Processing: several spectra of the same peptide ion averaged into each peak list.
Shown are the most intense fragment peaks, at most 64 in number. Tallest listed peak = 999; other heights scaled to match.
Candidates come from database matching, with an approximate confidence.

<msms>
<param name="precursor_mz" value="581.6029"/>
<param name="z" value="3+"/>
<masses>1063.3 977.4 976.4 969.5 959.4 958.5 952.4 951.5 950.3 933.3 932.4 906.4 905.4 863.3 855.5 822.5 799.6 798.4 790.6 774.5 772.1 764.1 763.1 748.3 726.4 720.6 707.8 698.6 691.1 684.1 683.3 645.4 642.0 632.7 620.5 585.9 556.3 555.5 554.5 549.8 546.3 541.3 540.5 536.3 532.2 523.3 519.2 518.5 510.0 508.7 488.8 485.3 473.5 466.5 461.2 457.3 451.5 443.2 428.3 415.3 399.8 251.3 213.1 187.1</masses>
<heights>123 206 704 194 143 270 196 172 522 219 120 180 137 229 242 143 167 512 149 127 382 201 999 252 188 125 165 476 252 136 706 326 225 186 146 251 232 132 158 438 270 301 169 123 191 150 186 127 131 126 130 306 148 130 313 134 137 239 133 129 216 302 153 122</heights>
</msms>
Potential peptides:
1. SLEMIAENGPDEFYK: 0.99
PTMs: none | Calculated monoisotopic mass: 1741.7869 Da | From protein: Glutathione hydrolase proenzyme (ggt, P18956) | Protein's organism: Escherichia coli | Order not shown by the fragments: S1-L2, I5-A6, P10-E12, F13-K15
Fragment annotation:
457.3	y3
798.4	y6
399.8	y6 2+
855.5	y7
428.3	y7 2+
969.5	y8
485.3	y8 2+
549.8	y9 2+
642.0	y11 2+
707.8	y12 2+
772.1	y13 2+
461.2	b4
645.4	b6
774.5	b7
473.5	b9 2+
683.3	y5-H2O
952.4	y8-NH3
443.2	b4-H2O
556.3	b5-H2O
546.3	a5
799.6	y6 iso1

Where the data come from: Source species: Escherichia coli. Fragment ions were generated by CID. Low-resolution MS/MS; allow 0.5 m/z on fragment masses.